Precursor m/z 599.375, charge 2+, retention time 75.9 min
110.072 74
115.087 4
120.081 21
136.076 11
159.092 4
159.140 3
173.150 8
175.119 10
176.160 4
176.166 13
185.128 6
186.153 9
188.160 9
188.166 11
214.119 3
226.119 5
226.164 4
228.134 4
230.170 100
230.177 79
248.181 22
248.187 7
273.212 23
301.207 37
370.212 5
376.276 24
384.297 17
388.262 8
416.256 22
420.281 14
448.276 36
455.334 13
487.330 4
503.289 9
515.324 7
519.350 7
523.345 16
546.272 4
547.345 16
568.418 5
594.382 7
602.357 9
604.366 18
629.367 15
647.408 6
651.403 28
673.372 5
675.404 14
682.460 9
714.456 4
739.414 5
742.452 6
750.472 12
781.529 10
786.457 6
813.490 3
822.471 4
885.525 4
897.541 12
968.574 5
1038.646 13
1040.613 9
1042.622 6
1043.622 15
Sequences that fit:
1. [+229.1629]-AFVGAFK[+229.1629] (99%)
Modified residues: a TMT 6/10/11-plex tag on the N-terminus and a TMT 6/10/11-plex tag on K7
Molecular formula: C53[13C]8H94N10[15N]2O12
Share of listed intensity explained: 44%
Source protein: Neurobeachin-like protein 2 (NBEAL2, Q6ZNJ1)
Position in protein: 29-35
Organism: Homo sapiens
Neutral mass: 1196.735 Da
Peaks accounted for:
* 376.276 = y_1
* 523.345 = y_2
* 594.382 = y_3
* 651.403 = y_4
* 750.472 = y_5
* 897.541 = y_6
* 301.207 = b_1
* 448.276 = b_2
* 547.345 = b_3
* 604.366 = b_4
* 675.404 = b_5
* 822.471 = b_6
* 273.212 = a_1
* 420.281 = a_2
* 519.350 = a_3
* 647.408 = a_5
* 228.134 = internal VGA
* 120.081 = immonium F
* 230.170 = cleaved tag

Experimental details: The sample analysed here came from Homo sapiens. The sample: run type: fraction series; material: cells; fraction: 8. The sample was digested using trypsin. The instrument was Q Exactive HF, and the fragmentation method was HCD.